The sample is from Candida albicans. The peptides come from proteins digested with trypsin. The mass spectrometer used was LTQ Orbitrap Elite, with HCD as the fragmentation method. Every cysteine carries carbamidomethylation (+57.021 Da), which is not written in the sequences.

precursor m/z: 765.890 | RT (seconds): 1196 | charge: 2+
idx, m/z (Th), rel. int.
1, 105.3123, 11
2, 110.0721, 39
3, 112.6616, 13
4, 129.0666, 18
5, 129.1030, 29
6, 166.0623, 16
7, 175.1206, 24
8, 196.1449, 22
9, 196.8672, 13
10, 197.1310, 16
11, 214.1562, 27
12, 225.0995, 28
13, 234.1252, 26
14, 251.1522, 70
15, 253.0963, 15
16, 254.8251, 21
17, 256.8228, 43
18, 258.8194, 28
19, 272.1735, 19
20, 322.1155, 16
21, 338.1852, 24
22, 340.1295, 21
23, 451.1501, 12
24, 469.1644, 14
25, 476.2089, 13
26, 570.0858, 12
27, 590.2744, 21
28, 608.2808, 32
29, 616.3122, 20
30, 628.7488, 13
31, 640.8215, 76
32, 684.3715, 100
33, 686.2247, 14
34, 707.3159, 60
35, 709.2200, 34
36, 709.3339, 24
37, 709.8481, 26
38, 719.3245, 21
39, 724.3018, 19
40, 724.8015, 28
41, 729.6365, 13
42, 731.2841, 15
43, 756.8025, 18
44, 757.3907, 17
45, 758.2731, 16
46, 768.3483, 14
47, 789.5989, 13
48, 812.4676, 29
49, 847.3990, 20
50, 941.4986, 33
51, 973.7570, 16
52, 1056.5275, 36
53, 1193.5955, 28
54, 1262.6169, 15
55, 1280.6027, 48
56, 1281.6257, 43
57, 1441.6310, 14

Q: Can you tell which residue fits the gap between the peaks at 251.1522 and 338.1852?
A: The two peaks differ by 87.0330; this matches serine (S), residue mass 87.0320.

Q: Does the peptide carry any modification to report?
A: No modifications to list.

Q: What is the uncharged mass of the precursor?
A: Mass (neutral) 1529.765 Da, computed as (m/z − 1.00728) × 2.

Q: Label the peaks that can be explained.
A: 175.1206 is y(1), 684.3715 is y(6), 812.4676 is y(7), 941.4986 is y(8), 1056.5275 is y(9), 1193.5955 is y(10), 1280.6027 is y(11), 640.8215 is y(11)++, 709.3339 is y(12)++, 251.1522 is b(2), 338.1852 is b(3), 590.2744 is b(5), 719.3245 is b(6), 847.3990 is b(7), 1262.6169 is y(11)-H2O, 757.3907 is precursor-NH3++, 197.1310 is internal-PV, 225.0995 is internal-HS, 253.0963 is internal-HD, 322.1155 is internal-SHD-H2O, 340.1295 is internal-SHD, 110.0721 is H immonium

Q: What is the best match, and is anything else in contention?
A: LHSHDEKPPVSER
ID confidence: 99%

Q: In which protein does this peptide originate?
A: Dolichyl-phosphate-mannose--protein mannosyltransferase 1 (PMT1, O74189), residues 423 to 435.

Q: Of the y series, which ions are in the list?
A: y1, y6, y7, y8, y9, y10, y11 and y12.

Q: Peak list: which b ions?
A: b2, b3, b5, b6 and b7.

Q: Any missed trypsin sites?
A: None present.